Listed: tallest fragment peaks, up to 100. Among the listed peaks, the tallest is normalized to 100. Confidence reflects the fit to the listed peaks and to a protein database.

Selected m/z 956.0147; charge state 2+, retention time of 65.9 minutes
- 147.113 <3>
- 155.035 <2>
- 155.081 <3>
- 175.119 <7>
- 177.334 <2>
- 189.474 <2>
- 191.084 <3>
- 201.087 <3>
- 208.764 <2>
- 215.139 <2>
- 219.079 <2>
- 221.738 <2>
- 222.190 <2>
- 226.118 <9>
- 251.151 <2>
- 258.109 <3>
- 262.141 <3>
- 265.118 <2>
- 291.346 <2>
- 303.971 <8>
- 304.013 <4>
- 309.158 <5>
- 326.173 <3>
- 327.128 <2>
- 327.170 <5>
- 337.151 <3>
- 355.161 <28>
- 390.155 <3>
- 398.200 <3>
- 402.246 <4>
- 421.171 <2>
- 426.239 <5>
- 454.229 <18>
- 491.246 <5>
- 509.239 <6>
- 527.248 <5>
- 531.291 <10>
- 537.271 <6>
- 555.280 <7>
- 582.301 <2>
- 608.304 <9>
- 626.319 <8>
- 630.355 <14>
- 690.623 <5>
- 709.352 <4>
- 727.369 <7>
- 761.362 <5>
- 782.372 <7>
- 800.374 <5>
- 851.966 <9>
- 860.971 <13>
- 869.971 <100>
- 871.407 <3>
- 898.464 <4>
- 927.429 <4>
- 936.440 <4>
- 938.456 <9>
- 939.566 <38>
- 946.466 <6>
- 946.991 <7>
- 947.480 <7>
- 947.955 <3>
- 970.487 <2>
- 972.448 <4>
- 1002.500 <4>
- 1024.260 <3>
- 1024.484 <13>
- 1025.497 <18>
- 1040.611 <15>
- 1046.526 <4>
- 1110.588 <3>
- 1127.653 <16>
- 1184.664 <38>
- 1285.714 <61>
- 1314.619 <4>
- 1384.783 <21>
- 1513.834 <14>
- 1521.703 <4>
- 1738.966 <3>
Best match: ATPGAEVTGSTPLVVEQVR
Match probability: 99%
Monoisotopic mass: 1910.0109 Da
Error: +2.1 ppm
Share of listed intensity explained: 71%
Backbone bonds with an ion: 13 of 18
Protein's organism: Bos taurus
Residues the ladder does not order: A1-T2, P3-G4, P12-V14, Q17-V18
Identified fragments: 155.081 b(2)-H2O, 175.119 y(1), 201.087 internal-AE, 226.118 internal-PGA, 258.109 internal-EQ, 309.158 b(4)-H2O, 327.170 b(4), 355.161 internal-PGAE, 398.200 b(5), 402.246 y(3), 454.229 internal-PGAEV, 509.239 b(6)-H2O, 527.248 b(6), 531.291 y(4), 555.280 internal-PGAEVT, 608.304 b(7)-H2O, 626.319 b(7), 630.355 y(5), 709.352 b(8)-H2O, 727.369 b(8), 860.971 y(17)-H2O^2+, 869.971 y(17)^2+, 871.407 b(10), 939.566 y(8), 946.991 p-H2O^2+, 972.448 b(11), 1040.611 y(9), 1127.653 y(10), 1184.664 y(11), 1285.714 y(12), 1384.783 y(13), 1513.834 y(14), 1738.966 y(17)

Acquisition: The analysed material came from Bos taurus. Conditions of this sample: material: testes parenchyma. enzyme=trypsin. Instrument: Q Exactive; fragmentation: HCD.